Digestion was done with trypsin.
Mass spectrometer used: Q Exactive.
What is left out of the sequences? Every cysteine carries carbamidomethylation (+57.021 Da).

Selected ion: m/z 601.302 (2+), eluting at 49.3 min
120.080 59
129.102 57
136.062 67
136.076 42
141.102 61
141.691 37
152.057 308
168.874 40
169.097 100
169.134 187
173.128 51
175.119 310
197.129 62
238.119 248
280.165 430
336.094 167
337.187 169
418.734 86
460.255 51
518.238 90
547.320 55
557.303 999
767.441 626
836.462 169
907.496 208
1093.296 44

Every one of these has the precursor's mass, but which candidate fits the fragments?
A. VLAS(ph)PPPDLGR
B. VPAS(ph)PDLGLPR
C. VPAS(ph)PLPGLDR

C

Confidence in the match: confident, 99%
Identified fragments:
int PA-CO	141.102
int PA	169.097
a2+	169.134
y1+	175.119
b2+	197.129
int PAS(ph)	336.094
b4-H3PO4+	337.187
y8-H3PO4++	418.734
y4+	460.255
b6-H3PO4+	547.320
y5+	557.303
y7+	767.441
y8-H3PO4+	836.462
y9-H3PO4+	907.496